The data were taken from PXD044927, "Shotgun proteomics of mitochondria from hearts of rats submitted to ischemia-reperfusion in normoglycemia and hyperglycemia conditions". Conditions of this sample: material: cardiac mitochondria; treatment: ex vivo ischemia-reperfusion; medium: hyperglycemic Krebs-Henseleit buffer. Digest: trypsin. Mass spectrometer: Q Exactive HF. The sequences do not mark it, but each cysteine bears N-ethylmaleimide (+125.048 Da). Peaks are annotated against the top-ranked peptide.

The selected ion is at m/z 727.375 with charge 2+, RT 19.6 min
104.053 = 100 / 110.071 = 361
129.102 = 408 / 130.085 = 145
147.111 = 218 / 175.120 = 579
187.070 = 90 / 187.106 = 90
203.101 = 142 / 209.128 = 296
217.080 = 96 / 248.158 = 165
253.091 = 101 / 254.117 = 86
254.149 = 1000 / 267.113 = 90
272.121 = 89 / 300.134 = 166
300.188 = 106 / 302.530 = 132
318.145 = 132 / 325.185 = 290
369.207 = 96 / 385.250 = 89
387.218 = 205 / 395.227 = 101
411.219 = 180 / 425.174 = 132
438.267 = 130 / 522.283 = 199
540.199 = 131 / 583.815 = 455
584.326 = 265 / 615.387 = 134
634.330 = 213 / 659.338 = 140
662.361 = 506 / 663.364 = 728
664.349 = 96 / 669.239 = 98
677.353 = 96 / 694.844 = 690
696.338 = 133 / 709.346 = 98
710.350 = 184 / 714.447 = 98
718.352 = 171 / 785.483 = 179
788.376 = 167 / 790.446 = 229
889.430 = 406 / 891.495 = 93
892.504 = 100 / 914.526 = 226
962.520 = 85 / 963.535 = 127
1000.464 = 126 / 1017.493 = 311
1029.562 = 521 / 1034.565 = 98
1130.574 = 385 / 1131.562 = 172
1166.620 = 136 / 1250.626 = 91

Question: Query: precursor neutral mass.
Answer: By the relation M = (m/z − 1.00728) × 2, M is 1452.735 Da.

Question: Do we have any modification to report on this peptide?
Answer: No modification to report.

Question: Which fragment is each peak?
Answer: 175.12 is y1 +R, 615.39 is y5, 714.45 is y6 +V, 785.48 is y7 +A, 914.53 is y8 +E, 1029.56 is y9 +D, 1166.62 is y10 +H, 583.82 is y10++, 634.33 is y11++ +T, 187.07 is b2 +DA, 425.17 is b4 +TH, 540.20 is b5 +D, 669.24 is b6 +E, 1250.63 is y11-NH3, 718.35 is parent-H2O++, 110.07 is imm. H

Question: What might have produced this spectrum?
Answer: DATHDEAVQALKR
Probability: 99%

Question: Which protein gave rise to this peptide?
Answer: Beta-1-syntrophin (Sntb1, A6HRH8), residues 171 to 183.